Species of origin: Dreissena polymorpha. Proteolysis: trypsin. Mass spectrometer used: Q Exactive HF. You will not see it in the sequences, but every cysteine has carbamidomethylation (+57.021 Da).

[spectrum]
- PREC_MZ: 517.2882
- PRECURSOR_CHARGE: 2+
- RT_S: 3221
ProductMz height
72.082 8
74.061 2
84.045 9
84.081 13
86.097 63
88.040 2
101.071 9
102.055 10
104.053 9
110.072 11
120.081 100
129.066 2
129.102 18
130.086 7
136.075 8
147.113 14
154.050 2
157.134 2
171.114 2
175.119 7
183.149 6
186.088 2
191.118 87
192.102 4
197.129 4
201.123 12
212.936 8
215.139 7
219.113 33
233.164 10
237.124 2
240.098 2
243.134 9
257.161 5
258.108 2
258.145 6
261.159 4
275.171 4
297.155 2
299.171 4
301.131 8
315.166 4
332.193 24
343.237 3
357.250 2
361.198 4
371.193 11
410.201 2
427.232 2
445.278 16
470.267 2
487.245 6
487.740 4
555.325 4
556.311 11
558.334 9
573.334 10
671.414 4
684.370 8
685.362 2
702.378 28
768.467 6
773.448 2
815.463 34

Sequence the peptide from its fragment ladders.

The precursor at m/z 517.2882 with charge 2+ has a neutral mass of 1032.562 Da.

y fragments, read from the C-terminus, starting with one water and one proton (19.018):
y1 147.113: +128.095 = K
y2 275.171: +128.058 = Q
y4 445.278: +170.107 = tentatively A + V, or G + L/I, order unknown
y5 573.334: +128.056 = Q
y7 815.463: +242.129 = tentatively E + L/I, or K + N, order unknown
End of the y ladder to MH+: 218.11 = tentatively A + F, order unknown

b series (read from the N-terminus; start 1.007, a proton):
b2 219.113: +218.106 = tentatively A + F, order unknown
b3 332.193: +113.080 = L/I
b ion 702.378: +370.185 = residues left unassigned
The whole peptide (MH+ - H2O) lies 313.18 above the last b ion, matching residues left unassigned

From b 332.193, y 573.334 and the neutral mass: 129.05 = E
From b 702.378, y 445.278 and the neutral mass: 113.08 = L/I
From b 702.378, y 275.171 and the neutral mass: 57.03 = G

Sequence with mass gaps: (218.106 Da)LEQLGQK. L = Leu or Ile.

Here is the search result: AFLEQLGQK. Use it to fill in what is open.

218.106 = AF (calculated 218.106)
Whole peptide: calculated 1032.560 Da, measured 1032.562.

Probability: 99%
Ion assignments: y1 = 147.113; y2 = 275.171; y4 = 445.278; y5 = 573.334; y7 = 815.463; b2 = 219.113; b3 = 332.193; b6 = 702.378; y1-18 = 129.102; y1-17 = 130.086; y2-18 = 257.161; y2-17 = 258.145; y3-17 = 315.166; y5-17 = 556.311; b6-18 = 684.370; b6-17 = 685.362; a2 = 191.118; int. LG = 171.114; int. GQ = 186.088; int. LE-28 = 215.139; int. FL-28 = 233.164; int. EQ-18 = 240.098; int. LE = 243.134; int. EQ = 258.108; int. FL = 261.159; int. QLG = 299.171; int. LEQ = 371.193; int. QLGQ = 427.232; immonium E-18 = 84.045; immonium K-17 = 84.081; immonium L/I = 86.097; immonium Q = 101.071; immonium E = 102.055; immonium F = 120.081